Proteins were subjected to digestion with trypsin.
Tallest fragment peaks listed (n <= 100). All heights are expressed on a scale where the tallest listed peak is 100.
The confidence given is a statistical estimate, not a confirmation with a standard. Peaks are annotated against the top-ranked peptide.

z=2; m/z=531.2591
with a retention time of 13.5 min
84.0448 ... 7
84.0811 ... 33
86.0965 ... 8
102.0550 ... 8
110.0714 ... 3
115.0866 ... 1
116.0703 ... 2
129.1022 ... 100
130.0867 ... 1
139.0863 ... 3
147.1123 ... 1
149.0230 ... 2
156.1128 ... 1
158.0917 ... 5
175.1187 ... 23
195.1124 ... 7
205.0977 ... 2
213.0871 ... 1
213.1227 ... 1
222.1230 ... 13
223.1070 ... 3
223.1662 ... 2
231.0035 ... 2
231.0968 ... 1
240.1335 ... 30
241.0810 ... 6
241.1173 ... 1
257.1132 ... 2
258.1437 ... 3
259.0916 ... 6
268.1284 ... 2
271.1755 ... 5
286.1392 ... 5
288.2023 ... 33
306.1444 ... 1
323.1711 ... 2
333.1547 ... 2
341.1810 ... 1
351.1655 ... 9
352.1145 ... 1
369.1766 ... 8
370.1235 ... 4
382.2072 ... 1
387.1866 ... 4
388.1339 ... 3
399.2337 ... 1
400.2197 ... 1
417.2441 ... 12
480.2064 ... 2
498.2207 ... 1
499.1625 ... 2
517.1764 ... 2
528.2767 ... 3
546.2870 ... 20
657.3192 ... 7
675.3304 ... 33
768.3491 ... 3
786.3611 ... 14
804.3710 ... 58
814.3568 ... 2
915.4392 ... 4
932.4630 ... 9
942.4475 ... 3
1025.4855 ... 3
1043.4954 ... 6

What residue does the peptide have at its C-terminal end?
Arginine (R).

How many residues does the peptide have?
Length: 8 residues.

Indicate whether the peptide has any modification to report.
No modification to report.

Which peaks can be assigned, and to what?
175.1187 is y1; 288.2023 is y2; 417.2441 is y3; 546.2870 is y4; 675.3304 is y5; 804.3710 is y6; 932.4630 is y7; 258.1437 is b2; 387.1866 is b3; 158.0917 is y1-NH3; 271.1755 is y2-NH3; 399.2337 is y3-H2O; 400.2197 is y3-NH3; 528.2767 is y4-H2O; 657.3192 is y5-H2O; 786.3611 is y6-H2O; 915.4392 is y7-NH3; 240.1335 is b2-H2O; 241.1173 is b2-NH3; 369.1766 is b3-H2O; 498.2207 is b4-H2O; 102.0550 is a1; 231.0968 is int. EE-CO; 241.0810 is int. EE-H2O; 259.0916 is int. EE; 370.1235 is int. EEE-H2O; 388.1339 is int. EEE; 517.1764 is int. EEEE; 84.0448 is immonium E-H2O; 84.0811 is immonium K-NH3; 86.0965 is immonium L/I

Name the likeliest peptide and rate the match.
- EKEEEEIR (confidence 99%)

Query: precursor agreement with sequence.
The calculated m/z equals 531.2591; accordingly, the error equals 0.0 ppm.